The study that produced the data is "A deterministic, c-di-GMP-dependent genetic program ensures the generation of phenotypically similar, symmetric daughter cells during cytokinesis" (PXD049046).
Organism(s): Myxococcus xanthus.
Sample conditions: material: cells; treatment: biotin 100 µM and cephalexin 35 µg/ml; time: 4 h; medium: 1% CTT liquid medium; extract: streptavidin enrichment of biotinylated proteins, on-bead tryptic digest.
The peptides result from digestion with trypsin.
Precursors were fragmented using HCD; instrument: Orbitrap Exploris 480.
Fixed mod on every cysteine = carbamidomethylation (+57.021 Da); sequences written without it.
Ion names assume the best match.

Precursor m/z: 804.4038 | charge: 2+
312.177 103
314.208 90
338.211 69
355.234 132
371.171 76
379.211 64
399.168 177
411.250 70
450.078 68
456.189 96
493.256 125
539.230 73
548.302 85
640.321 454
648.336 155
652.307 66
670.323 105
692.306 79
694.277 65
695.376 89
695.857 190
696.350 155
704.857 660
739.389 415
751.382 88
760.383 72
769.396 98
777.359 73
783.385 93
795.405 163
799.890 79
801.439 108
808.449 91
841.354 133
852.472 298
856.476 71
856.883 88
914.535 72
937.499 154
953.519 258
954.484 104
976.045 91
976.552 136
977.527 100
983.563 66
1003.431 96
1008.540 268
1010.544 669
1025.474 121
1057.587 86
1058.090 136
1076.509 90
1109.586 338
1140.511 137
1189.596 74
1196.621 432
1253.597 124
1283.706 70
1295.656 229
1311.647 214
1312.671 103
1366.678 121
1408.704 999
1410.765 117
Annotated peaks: 338.211 b3-NH3 | 355.234 b3 | 694.277 y5 | 777.359 y6-CH4SO | 795.405 parent-H2O²⁺ | 841.354 y6 | 914.535 b8 | 1025.474 y8 | 1076.509 y9-CH4SO | 1140.511 y9 | 1189.596 y10-CH4SO | 1253.597 y10 | 1366.678 y11
Possible sequences:
1) QLLLDALFEEM[Oxidation]NR, probability 0.90
Mods: oxidation on M11
Chemical formula: C70H114N18O23S
Matched intensity: 13%
Backbone bonds with an ion: 6 of 12
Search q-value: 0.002
Protein match: TetR/AcrR family transcriptional regulator (HNV28_20110, A0A7Y4IL74)
Residues: 62-74
Residues whose order the peaks leave open: Q1-L2, A6-L7, E9-R13